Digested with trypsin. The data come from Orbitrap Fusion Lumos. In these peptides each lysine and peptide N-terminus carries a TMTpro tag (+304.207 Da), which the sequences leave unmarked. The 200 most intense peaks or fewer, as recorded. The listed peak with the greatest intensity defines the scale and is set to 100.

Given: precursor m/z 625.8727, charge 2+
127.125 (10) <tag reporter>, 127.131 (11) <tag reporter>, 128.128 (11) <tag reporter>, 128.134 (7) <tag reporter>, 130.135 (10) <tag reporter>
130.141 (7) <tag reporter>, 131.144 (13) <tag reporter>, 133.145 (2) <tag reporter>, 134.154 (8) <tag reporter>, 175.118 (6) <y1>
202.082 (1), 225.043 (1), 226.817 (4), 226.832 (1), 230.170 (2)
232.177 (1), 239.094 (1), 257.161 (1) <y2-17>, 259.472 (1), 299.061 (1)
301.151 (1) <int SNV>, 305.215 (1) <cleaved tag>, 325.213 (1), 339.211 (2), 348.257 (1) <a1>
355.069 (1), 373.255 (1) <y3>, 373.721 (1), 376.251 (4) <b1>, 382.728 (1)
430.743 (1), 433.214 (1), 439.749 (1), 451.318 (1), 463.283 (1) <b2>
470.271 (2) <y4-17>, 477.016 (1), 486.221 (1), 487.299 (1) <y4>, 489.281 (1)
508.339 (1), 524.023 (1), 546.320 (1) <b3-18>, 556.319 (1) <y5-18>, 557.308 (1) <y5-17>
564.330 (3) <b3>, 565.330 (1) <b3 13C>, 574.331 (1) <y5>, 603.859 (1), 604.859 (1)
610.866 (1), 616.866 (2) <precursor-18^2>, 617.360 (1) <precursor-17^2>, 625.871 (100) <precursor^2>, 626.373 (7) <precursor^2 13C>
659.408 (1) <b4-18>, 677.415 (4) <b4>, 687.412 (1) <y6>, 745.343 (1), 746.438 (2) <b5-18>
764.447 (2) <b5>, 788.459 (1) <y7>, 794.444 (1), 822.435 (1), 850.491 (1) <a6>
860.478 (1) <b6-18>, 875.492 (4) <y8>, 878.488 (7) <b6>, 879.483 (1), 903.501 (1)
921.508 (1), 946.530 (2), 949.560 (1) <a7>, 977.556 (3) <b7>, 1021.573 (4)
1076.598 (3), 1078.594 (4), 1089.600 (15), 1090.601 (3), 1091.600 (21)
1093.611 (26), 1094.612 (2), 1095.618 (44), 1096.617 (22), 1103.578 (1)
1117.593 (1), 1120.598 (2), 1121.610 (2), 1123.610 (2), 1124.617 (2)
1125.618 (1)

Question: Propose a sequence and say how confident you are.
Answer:
1) ASTISNVVR | near certain

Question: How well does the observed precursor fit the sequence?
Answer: The expected m/z is 625.8730, making the error -0.5 ppm.

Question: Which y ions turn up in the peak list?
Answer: y1, y3, y4, y5, y6, y7 and y8.

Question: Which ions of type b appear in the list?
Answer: b1, b2, b3, b4, b5, b6 and b7.

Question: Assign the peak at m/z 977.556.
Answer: That peak, m/z 977.556, is b7: the first 7 residues (ASTISNV), charge 1+.